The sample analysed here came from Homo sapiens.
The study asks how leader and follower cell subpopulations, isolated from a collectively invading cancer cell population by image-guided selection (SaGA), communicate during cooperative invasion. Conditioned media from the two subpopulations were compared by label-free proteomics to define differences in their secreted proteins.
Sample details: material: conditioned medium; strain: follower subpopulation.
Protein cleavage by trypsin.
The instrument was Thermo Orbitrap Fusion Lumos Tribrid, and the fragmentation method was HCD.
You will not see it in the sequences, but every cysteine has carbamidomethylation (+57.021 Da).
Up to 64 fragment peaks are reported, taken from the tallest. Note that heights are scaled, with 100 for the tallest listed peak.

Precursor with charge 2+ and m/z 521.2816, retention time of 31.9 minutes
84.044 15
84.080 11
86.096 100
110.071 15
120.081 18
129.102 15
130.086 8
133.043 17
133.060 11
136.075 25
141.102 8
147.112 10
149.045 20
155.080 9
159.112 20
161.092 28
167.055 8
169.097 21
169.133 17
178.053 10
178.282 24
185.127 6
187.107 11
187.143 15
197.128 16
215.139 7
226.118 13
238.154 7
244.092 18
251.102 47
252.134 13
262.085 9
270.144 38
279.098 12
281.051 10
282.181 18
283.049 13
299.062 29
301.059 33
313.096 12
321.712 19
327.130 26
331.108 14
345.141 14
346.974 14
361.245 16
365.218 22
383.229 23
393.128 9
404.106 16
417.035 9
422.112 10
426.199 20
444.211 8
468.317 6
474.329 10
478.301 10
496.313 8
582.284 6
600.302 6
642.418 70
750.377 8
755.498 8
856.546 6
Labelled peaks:
84.044  immonium Q-NH3
86.096  immonium L/I
161.092  y2
226.118  int. GPA
244.092  b2
282.181  int. PAL
327.130  b3-H2O
345.141  b3
426.199  b4-H2O
444.211  b4
582.284  b6-H2O
600.302  b6
750.377  b8-H2O
Potential peptides:
1) DQTVVGPALAA	secure
Precursor mass error: -1.5 ppm | Bond coverage: 5 of 10 | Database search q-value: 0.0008 | Species: Homo sapiens | Neutral mass: 1040.549 Da | Stretches of unproven order: D1-Q2, V5-G6, P7-L9